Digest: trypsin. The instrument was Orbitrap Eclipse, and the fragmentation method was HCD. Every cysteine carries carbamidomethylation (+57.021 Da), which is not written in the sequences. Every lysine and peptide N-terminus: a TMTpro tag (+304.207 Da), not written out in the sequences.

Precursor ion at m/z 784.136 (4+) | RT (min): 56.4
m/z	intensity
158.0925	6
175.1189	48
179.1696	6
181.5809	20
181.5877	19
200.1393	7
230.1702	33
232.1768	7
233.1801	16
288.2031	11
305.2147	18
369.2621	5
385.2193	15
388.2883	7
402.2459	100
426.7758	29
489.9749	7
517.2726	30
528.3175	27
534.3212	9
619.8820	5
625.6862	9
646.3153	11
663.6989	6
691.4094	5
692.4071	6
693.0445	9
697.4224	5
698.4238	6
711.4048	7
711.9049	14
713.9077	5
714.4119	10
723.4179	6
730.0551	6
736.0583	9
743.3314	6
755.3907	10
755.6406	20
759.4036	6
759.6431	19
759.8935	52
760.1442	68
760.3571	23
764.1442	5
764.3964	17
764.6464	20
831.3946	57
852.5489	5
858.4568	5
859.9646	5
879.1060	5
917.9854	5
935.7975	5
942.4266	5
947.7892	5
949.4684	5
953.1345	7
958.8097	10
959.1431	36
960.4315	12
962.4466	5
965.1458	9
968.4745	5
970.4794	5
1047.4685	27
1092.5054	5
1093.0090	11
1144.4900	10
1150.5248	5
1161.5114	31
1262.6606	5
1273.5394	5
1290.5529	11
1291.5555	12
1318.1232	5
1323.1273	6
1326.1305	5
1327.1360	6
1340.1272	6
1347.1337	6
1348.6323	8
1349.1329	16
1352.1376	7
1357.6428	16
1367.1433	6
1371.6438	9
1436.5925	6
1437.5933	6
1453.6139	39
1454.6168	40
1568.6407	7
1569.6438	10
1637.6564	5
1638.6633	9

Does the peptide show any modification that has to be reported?
Yes, specifically phosphorylation on S5.

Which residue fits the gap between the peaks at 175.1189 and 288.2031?
The gap is 113.0842, which matches leucine or isoleucine (L/I), residue mass 113.0841.

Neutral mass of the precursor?
M = (m/z − 1.00728) × 4 = 3132.515 Da.

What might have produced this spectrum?
KDNKS(+79.97)DYENSEANEDNIR
Certainty: almost certain
Other candidates: none close

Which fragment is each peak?
mz,ion
175.1189,y1
288.2031,y2
402.2459,y3
517.2726,y4
646.3153,y5
760.3571,y6
831.3946,y7
960.4315,y8
1047.4685,y9
1161.5114,y10
1290.5529,y11
1453.6139,y12
1568.6407,y13
369.2621,b1^2
852.5489,b2
426.7758,b2^2
158.0925,y1-NH3
385.2193,y3-NH3
743.3314,y6-NH3
942.4266,y8-H2O
1144.4900,y10-NH3
1273.5394,y11-NH3
1436.5925,y12-NH3
1637.6564,y14-H3PO4
1092.5054,y16-H3PO4^2
1357.6428,b15-H2O^2
759.6431,precursor-H3PO4^4
305.2147,intact tag
759.8935,precursor-H3PO4^4 M+1
760.1442,precursor-H3PO4^4 M+2
1093.0090,y16-H3PO4^2 M+1
1291.5555,y11 M+1
1437.5933,y12-NH3 M+1
1454.6168,y12 M+1
1569.6438,y13 M+1
1638.6633,y14-H3PO4 M+1

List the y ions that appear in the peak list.
y1, y2, y3, y4, y5, y6, y7, y8, y9, y10, y11, y12 and y13.

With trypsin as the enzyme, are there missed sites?
The chain stayed uncut after K1 and K4, which makes 2.

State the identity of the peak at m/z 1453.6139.
The signal at m/z 1453.6139 is annotated y12: the last 12 residues (YENSEANEDNIR), charge 1+.

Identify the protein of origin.
DNA-directed RNA polymerases I, II, and III subunit RPABC2, putative (PF3D7_0303300, O77315), residues 46 to 63.